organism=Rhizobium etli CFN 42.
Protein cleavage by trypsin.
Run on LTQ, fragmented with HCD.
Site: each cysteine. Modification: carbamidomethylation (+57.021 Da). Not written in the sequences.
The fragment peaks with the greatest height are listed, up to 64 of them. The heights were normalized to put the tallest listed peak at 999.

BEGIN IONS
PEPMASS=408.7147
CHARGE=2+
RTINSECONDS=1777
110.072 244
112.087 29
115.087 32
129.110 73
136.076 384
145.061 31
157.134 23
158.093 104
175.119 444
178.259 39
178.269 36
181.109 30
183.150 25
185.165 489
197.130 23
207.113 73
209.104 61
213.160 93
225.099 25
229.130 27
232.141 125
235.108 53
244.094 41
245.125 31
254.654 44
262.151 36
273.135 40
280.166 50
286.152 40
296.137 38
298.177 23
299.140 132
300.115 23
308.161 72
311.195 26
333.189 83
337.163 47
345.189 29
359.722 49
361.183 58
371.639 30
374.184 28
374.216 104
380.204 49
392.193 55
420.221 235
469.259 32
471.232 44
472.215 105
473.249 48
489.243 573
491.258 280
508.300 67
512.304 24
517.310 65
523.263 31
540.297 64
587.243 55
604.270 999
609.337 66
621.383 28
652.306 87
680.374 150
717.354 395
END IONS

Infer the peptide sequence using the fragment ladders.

The precursor ion (m/z 408.7147, charge 2+) has a neutral mass of 815.415 Da.

y series, read from the C-terminus, starting from water plus a proton (19.018):
y1 175.119: +156.101 = R
y2 232.141: +57.022 = G
y3 361.183: +129.042 = E
y4 489.243: +128.060 = Q
y5 604.270: +115.027 = D
y6 717.354: +113.084 = L/I
What is left from the last y ion to MH+: 99.07 = V

Peptide matched to the spectrum: VLDQEGR, computed mass 815.414 Da. Telling L from I takes more than these masses.

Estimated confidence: almost certain, 99%
Annotated peaks:
112.09  imm. R-NH3
158.09  y1-NH3
175.12  y1
185.17  a2
213.16  b2
232.14  y2
244.09  internal DQ
245.13  y4++
361.18  y3
471.23  y4-H2O
472.22  y4-NH3
489.24  y4
587.24  y5-NH3
604.27  y5
717.35  y6